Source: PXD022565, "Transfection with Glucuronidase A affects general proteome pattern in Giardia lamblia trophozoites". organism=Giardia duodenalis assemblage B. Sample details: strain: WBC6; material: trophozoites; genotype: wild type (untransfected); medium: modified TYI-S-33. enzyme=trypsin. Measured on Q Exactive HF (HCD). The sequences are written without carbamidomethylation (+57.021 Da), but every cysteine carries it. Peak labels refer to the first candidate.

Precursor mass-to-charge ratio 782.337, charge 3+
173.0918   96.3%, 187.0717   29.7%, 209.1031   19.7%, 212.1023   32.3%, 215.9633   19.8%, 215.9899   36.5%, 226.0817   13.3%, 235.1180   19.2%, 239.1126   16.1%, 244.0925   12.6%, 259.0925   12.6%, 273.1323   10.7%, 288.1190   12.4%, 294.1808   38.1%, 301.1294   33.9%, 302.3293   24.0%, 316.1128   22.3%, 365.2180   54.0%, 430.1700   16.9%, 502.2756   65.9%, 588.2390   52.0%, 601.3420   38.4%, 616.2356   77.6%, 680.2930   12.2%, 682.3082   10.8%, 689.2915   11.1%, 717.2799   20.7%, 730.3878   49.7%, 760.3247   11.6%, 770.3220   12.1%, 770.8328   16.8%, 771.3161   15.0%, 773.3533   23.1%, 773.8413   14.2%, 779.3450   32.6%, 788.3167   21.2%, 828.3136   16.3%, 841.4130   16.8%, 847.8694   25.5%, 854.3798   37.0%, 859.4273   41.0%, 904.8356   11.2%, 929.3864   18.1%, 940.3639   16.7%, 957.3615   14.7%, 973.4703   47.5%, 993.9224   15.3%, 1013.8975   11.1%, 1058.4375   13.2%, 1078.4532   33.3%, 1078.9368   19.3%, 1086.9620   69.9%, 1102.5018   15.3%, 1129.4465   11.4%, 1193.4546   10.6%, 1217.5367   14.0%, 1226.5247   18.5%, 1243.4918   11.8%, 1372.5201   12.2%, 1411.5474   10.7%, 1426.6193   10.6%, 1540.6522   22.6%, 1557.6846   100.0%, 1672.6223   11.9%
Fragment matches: y2 at 294.1808; y3 at 365.2180; y4 at 502.2756; y5 at 601.3420; y6 at 730.3878; y7 at 859.4273; y8 at 973.4703; y9 at 1102.5018; y13 at 1557.6846; y13(2+) at 779.3450; y14(2+) at 847.8694; y16(2+) at 993.9224; y17(2+) at 1058.4375; y18(2+) at 1086.9620; b2 at 173.0918; b7 at 788.3167; b10 at 1129.4465; b11 at 1243.4918; b12 at 1372.5201; y7-18 at 841.4130; y13-17 at 1540.6522; y13-17(2+) at 770.8328; y18-17(2+) at 1078.4532; b3-18 at 212.1023; a7 at 760.3247; int GE at 187.0717; int HA at 209.1031; int EN-18 at 226.0817; int HP at 235.1180; int EN at 244.0925; int EE at 259.0925; int YH-28 at 273.1323; int TGE at 288.1190; int YH at 301.1294; int GEE at 316.1128; int EYH at 430.1700
Candidate peptides:
- ATGEEYHPDENENEEVHAFK: 0.99
Calculated monoisotopic mass: 2343.9880 Da; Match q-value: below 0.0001; From protein: LSU ribosomal protein/ L18p/L5e family (QR46_4158, A0A132NPF9); Measured neutral mass: 2343.989 Da